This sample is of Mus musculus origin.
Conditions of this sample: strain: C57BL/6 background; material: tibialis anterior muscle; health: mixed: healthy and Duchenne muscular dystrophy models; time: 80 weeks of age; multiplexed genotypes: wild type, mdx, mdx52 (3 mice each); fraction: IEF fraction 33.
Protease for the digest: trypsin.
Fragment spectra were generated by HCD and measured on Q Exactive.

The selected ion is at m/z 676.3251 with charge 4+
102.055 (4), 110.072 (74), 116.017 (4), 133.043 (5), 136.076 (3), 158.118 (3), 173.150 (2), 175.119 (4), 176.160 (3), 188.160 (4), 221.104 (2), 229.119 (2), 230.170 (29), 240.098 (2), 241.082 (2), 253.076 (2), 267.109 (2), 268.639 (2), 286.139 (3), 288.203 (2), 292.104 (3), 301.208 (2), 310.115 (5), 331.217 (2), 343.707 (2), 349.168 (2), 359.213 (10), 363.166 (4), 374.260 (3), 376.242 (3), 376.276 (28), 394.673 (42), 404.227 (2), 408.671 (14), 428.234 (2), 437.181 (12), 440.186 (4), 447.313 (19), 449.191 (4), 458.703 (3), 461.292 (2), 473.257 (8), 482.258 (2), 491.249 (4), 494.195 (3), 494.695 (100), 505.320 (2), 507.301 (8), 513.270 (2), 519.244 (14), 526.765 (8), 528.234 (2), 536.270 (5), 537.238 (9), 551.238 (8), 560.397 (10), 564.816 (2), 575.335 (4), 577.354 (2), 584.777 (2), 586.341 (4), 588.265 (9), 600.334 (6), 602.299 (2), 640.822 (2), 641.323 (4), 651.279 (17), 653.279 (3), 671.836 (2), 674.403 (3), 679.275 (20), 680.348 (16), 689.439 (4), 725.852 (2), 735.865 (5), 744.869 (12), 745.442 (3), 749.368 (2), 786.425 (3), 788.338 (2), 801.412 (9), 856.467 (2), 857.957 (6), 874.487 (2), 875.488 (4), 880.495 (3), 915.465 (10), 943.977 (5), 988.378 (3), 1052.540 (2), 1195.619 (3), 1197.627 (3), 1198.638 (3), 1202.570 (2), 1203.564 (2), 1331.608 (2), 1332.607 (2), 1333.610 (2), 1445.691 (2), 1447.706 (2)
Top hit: (+229.16)-EC(+57.02)C(+57.02)HGDLLEC(+57.02)ADD(-18.01)RAELAK(+229.16) 80%; alternatively (+229.16)-EC(+57.02)C(+57.02)HGDLLEC(+57.02)AD(-18.01)DRAELAK(+229.16) 5%
The site of the modification is ambiguous.
Species: Mus musculus
Measured neutral mass: 2701.271 Da
Ions assigned for the first candidate: 376.276: y1, 447.313: y2, 560.397: y3, 689.439: y4, 507.301: y7²⁺, 564.816: y8²⁺, 600.334: y9²⁺, 680.348: y10²⁺, 744.869: y11²⁺, 801.412: y12²⁺, 857.957: y13²⁺, 915.465: y14²⁺, 943.977: y15²⁺, 359.213: b1, 519.244: b2, 679.275: b3, 408.671: b4²⁺, 437.181: b5²⁺, 988.378: b6, 494.695: b6²⁺, 551.238: b7²⁺, 671.836: y10-NH3²⁺, 735.865: y11-H2O²⁺, 331.217: a1, 491.249: a2, 651.279: a3, 229.119: int DL, 286.139: int GDL, 310.115: int HGD, 440.186: int ADD(-18.01)R, 102.055: imm E, 110.072: imm H, 133.043: imm C(cam), 230.170: intact tag